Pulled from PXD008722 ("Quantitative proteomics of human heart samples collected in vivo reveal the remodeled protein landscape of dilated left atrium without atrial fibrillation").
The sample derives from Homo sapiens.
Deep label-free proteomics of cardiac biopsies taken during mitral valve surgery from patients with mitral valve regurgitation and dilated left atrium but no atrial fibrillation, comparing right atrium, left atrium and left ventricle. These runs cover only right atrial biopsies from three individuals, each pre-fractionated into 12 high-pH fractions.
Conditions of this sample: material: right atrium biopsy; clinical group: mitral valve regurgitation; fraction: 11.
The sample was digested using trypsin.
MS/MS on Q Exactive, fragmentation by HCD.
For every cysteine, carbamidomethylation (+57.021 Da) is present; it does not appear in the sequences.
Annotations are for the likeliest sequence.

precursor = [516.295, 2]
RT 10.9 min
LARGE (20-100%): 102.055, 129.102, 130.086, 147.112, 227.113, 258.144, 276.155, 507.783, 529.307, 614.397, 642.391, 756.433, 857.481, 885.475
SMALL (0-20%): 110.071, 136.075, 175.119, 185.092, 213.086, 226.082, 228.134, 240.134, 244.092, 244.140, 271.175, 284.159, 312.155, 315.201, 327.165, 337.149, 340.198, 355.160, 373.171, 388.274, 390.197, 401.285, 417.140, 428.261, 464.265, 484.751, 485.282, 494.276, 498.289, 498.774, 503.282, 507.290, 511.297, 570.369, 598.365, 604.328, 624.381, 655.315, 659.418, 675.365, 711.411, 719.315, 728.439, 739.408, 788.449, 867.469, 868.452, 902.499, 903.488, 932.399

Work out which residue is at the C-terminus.
Lysine, K.

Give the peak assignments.
147.112	y1
276.155	y2
390.197	y3
503.282	y4
604.328	y5
675.365	y6
788.449	y7
244.140	b2
428.261	b4
529.307	b5
642.391	b6
756.433	b7
885.475	b8
129.102	y1-H2O
130.086	y1-NH3
258.144	y2-H2O
373.171	y3-NH3
464.265	y8-NH3²⁺
227.113	b2-NH3
340.198	b3-NH3
511.297	b5-H2O
624.381	b6-H2O
739.408	b7-NH3
867.469	b8-H2O
868.452	b8-NH3
614.397	a6
728.439	a7
857.481	a8
507.290	prec-H2O²⁺
507.783	prec-NH3²⁺
226.082	int NE-H2O
228.134	int LN
244.092	int NE
102.055	imm(E)

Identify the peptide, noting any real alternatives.
SRLATLNEK (confident, 99%)